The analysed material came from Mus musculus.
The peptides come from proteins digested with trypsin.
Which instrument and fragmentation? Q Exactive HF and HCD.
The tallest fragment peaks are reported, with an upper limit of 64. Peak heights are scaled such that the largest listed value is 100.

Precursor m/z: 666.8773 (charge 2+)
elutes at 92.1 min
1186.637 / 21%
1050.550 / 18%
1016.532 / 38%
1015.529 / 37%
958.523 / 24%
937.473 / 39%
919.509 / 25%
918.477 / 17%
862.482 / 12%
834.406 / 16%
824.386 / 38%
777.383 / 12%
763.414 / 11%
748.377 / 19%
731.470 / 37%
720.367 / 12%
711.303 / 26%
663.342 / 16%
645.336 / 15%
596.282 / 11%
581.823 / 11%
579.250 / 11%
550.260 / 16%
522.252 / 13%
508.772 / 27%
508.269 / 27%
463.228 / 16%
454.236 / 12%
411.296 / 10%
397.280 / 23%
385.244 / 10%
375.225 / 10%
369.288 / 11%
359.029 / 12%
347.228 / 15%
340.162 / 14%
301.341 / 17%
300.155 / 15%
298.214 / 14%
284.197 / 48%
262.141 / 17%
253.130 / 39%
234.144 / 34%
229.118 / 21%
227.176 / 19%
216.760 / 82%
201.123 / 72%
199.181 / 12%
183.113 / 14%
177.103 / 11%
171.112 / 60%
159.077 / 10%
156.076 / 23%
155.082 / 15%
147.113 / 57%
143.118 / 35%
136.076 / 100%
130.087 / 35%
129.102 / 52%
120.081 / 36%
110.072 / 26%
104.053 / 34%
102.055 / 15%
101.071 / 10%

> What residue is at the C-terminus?
Lysine [K].

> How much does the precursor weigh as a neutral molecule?
1331.740 Da; that is (m/z − 1.00728) times 2.

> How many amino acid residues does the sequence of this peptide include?
Residues: 11.

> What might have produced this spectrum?
GLELFRLELDK
Estimated probability: 0.95

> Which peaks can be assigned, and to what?
ion	m/z
imm E	102.055
imm F	120.081
y1-18	129.102
y1-17	130.087
a2	143.118
y1	147.113
b2	171.112
y2	262.141
b3	300.155
y3	375.225
y9(2+)	581.823
b8	958.523
b10	1186.637

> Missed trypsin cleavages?
1, after R6.

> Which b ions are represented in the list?
b2, b3, b8 and b10.

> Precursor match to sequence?
The error is -3.6 ppm, given a calculated m/z of 666.8797.

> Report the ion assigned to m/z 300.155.
What appears at m/z 300.155 is b3, namely the first 3 residues (GLE), charge 1+.